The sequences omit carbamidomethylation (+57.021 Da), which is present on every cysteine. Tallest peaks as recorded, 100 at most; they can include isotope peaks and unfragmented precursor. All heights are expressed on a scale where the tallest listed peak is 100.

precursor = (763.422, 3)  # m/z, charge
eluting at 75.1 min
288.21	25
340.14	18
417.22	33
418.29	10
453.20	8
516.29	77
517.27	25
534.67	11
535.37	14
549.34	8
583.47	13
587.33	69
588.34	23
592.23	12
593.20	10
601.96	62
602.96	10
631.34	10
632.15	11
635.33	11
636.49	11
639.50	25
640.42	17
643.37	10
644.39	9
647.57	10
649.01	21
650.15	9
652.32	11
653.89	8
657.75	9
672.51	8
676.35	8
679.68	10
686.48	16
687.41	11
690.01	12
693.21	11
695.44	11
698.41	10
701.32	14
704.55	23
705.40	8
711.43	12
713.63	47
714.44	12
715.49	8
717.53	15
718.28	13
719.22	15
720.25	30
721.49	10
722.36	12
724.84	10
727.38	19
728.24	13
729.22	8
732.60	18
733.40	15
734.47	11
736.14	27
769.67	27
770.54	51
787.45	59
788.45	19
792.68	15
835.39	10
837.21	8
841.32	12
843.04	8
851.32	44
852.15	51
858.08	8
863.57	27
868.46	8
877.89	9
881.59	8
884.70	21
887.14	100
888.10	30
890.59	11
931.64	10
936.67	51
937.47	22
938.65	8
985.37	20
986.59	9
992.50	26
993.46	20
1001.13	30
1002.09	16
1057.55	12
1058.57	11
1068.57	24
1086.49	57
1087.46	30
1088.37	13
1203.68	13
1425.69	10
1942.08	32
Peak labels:
288.21	y2 +LR
417.22	y3 +E
516.29	y4 +V
587.33	y5 +A
863.57	y7 +LY
992.50	y8 +E
601.96	y10++ +PL
652.32	y11++ +T
686.48	b6
787.45	b7 +T
1086.49	b10 +PTT
592.23	b11++ +P
649.01	b12++ +L
1425.69	b13 +E
713.63	b13++
851.32	b15++ +LY
887.14	b16++ +A
936.67	b17++ +V
1001.13	b18++ +E
1057.55	b19++ +L
1068.57	b10-H2O
583.47	b11-H2O++
704.55	b13-H2O++
418.29	y3 iso1
517.27	y4 iso1
588.34	y5 iso1
788.45	b7 iso1
993.46	y8 iso1
1087.46	b10 iso1
Rank 1: LPLSQFTPTTPLELYAVELR
ID confidence: almost certain, 99%
Modified residues: none
Chemical formula: C107H170N24O31
Monoisotopic mass: 2287.2464 Da
Intensity explained: 49%
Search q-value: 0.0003
From protein: AB hydrolase-1 domain-containing protein (TCDM_02453, V5BLS2)
Neutral mass: 2287.244 Da
Residues the ladder does not order: L1-F6, P8-T9, L14-Y15

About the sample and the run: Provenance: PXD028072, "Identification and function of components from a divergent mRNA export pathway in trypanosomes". Taxonomy: Trypanosoma cruzi Dm28c. The sample: strain: Dm28c; treatment: pull-down bait TcSub2. Digestion protease: trypsin. The instrument in this experiment was LTQ Orbitrap XL ETD. Fragment m/z values are accurate only to about 0.5.